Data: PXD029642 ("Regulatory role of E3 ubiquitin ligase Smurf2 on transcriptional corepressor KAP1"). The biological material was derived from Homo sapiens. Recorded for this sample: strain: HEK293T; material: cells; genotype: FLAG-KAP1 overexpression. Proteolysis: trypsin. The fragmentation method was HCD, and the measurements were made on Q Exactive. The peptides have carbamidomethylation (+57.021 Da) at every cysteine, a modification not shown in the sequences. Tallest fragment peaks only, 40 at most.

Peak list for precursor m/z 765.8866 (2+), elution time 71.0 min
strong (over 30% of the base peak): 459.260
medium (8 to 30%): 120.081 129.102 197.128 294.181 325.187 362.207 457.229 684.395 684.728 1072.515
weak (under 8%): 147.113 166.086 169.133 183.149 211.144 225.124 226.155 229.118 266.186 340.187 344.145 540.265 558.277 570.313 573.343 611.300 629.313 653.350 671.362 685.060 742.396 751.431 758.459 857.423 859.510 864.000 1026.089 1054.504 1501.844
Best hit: LDLDLTADSQPPVF
Match confidence: 0.99
PTMs: none; Molecular formula: C69H107N15O24; Calculated monoisotopic mass: 1529.7613 Da; Mass error: -1.8 ppm; Matched intensity: 65%; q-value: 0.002; Protein match: Transcription intermediary factor 1-beta (TRIM28, Q13263); Measured neutral mass: 1529.759 Da; Termini: one end was not made by the enzyme; Residues whose order the peaks leave open: L1-D2, L3-D4, S9-Q10, P12-V13
Assignments:
| m/z | ion |
|---|---|
| 166.086 | y(1) +F |
| 362.207 | y(3) +PV |
| 459.260 | y(4) +P |
| 229.118 | b(2) +LD |
| 457.229 | b(4) +LD |
| 570.313 | b(5) +L |
| 671.362 | b(6) +T |
| 742.396 | b(7) +A |
| 857.423 | b(8) +D |
| 1072.515 | b(10) +SQ |
| 653.350 | b(6)-H2O |
| 1054.504 | b(10)-H2O |
| 169.133 | int. PV-CO |
| 197.128 | int. PV |
| 294.181 | int. PPV |
| 344.145 | int. DLD |
| 120.081 | imm(F) |